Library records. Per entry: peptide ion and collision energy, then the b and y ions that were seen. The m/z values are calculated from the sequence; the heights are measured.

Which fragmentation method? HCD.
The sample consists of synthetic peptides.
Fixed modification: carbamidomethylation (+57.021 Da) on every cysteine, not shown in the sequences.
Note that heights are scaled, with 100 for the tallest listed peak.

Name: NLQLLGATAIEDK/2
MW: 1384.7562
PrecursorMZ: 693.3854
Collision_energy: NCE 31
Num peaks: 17
147.113 5 y1
228.134 30 b2
262.140 14 y2
356.193 71 b3
391.182 16 y3
459.251 2 y9++
469.277 27 b4
504.266 14 y4
575.304 13 y5
582.361 4 b5
639.382 1 b6
676.351 19 y6
747.388 14 y7
804.410 100 y8
917.494 64 y9
1030.578 46 y10
1158.636 20 y11

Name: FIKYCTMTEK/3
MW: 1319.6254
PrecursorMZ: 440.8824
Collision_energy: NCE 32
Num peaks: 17
147.113 66 y1
254.625 2 y4++
261.160 13 b2
276.155 20 y2
356.678 2 b5++
377.203 66 y3
389.255 5 b3
508.244 38 y4
530.744 85 y8++
552.318 10 b4
587.286 17 y9++
609.291 32 y5
712.349 2 b5
769.322 46 y6
813.396 4 b6
932.385 100 y7
1060.480 8 y8

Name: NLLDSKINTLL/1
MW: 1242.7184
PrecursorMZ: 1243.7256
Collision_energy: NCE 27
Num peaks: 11
228.134 13 b2
341.218 17 b3
456.245 20 b4
543.277 15 b5
671.372 40 b6
701.456 12 y6
784.456 100 b7
788.488 32 y7
898.499 45 b8
999.547 44 b9
1112.631 97 b10

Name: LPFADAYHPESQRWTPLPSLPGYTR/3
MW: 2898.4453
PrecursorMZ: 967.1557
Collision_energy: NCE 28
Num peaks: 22
175.119 6 y1
211.144 11 b2
358.213 6 b3
429.250 6 b4
544.277 9 b5
593.304 6 y5
615.314 6 b6
778.377 6 b7
879.968 9 y15++
890.473 14 y8
900.429 9 b15++
915.436 17 b8
993.016 100 y17++
1005.497 6 b17++
1061.545 43 y18++
1100.610 14 y10
1143.077 26 y19++
1178.595 23 y20++
1236.109 20 y21++
1271.627 17 y22++
1345.161 23 y23++
1393.688 6 y24++

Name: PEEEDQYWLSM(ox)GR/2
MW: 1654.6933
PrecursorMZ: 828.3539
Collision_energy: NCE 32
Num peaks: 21
175.119 6 y1
227.103 100 b2
232.140 14 y2
356.145 54 b3
379.176 9 y3
383.189 2 y6++
466.208 56 y4
485.188 35 b4
579.292 51 y5
600.215 44 b5
728.273 17 b6
765.371 58 y6
891.337 14 b7
928.435 39 y7
1056.493 24 y8
1077.416 5 b8
1171.520 22 y9
1190.500 4 b9
1300.563 16 y10
1429.605 25 y11
1558.648 11 y12

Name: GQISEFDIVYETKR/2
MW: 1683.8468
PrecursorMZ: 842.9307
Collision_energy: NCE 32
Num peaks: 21
175.119 19 y1
186.087 100 b2
299.171 15 b3
303.214 4 y2
386.203 4 b4
404.262 10 y3
515.246 2 b5
533.304 8 y4
585.811 5 y9++
650.333 2 y10++
693.849 5 y11++
696.367 31 y5
750.391 5 y12++
777.341 3 b7
795.436 37 y6
908.520 25 y7
1023.547 35 y8
1170.615 41 y9
1299.658 23 y10
1386.690 59 y11
1499.774 15 y12

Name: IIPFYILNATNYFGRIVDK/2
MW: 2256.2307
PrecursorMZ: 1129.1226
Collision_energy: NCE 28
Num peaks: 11
147.113 20 y1
227.175 20 b2
262.140 40 y2
634.360 60 b5
687.415 20 y6
747.444 40 b6
1016.039 100 y17++
1111.589 20 y9
1212.637 20 y10
1397.717 20 y12
1510.801 20 y13

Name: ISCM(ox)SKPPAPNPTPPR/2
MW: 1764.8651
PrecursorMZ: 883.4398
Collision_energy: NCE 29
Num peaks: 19
175.119 3 y1
272.172 3 y2
361.154 3 b3
369.224 8 y3
508.189 4 b4
522.285 8 y10++
567.325 3 y5
586.333 1 y11++
595.221 3 b5
723.316 5 b6
778.421 10 y7
783.382 4 y14++
826.898 4 y15++
946.510 12 y9
988.459 1 b9
1043.563 100 y10
1171.658 4 y11
1258.690 3 y12
1397.655 1 b13

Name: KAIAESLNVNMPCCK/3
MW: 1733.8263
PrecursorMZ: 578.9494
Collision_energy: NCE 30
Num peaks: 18
147.113 11 y1
200.139 3 b2
282.617 18 y4++
307.143 13 y2
313.223 8 b3
463.769 3 b9++
467.174 11 y3
513.303 22 b5
564.227 100 y4
600.335 21 b6
695.267 22 y5
713.419 17 b7
809.310 30 y6
827.462 43 b8
908.379 3 y7
926.531 9 b9
1022.422 3 y8
1040.573 12 b10